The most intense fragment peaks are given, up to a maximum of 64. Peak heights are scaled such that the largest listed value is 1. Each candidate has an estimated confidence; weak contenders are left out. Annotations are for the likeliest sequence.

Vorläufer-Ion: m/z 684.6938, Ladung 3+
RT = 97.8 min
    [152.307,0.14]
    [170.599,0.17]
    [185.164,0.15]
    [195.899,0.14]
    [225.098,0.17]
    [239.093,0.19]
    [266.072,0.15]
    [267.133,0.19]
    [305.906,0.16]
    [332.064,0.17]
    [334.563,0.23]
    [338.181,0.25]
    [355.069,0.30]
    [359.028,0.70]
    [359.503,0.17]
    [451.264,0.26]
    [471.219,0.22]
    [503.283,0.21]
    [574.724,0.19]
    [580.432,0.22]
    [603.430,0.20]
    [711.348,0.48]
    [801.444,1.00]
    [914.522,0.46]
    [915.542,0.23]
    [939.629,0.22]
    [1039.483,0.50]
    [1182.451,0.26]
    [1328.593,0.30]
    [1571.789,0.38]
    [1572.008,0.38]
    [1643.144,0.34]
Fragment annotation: 225.098: b2+, 338.181: b3+, 451.264: b4+, 503.283: y5+, 711.348: b6+, 801.444: y8+, 914.522: y9+, 1039.483: b9+
First choice: SHLIMEVDNVLGQLDGALK (prob. 90%)
Modified residues: none
Monoisotopic mass: 2051.0721 Da
Mass error: -6.1 ppm
Explained intensity: 36%
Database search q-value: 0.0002
Precursor neutral mass: 2051.060 Da

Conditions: The biological source of the sample is Schistosoma mansoni. Recorded for this sample: material: esophageal fragment of adult worm; time: adult, 45 days after mouse infection. The protease used was trypsin. Mass spectrometer: Q Exactive HF.